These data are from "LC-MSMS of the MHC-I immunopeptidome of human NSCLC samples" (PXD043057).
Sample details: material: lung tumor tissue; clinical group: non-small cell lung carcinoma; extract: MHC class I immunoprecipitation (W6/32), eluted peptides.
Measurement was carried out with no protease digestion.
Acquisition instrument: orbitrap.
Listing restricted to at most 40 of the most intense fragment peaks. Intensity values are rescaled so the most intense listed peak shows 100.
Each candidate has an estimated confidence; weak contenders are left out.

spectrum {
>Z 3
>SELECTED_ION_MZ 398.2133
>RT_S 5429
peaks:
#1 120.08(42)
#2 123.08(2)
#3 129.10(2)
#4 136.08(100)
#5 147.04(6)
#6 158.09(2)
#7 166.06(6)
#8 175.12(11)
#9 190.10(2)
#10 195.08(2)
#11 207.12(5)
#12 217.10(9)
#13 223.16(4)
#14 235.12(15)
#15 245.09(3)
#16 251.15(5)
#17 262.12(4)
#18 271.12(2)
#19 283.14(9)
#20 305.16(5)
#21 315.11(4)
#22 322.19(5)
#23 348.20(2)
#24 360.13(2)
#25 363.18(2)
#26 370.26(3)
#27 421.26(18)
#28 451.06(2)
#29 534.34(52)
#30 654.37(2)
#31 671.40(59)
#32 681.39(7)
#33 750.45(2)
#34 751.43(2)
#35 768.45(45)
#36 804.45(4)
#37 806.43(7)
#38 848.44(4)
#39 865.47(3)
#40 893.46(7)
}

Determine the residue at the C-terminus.
Arginine, written R.

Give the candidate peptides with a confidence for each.
YFNPHLVFR
How sure: 99%

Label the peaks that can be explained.
y1 = 175.12 | y2 = 322.19 | y3 = 421.26 | y4 = 534.34 | y5 = 671.40 | y6 = 768.45 | y1-NH3 = 158.09 | y2-NH3 = 305.16 | y5-NH3 = 654.37 | y6-NH3 = 751.43 | y7-NH3 = 865.47 | a2 = 283.14 | int(PH-CO) = 207.12 | int(HL-CO) = 223.16 | int(PH) = 235.12 | int(HL) = 251.15 | int(FN) = 262.12 | int(PHL) = 348.20 | immonium F = 120.08 | immonium Y = 136.08

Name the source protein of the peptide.
Derlin-3 (DERL3, Q96Q80), residues 42 to 50.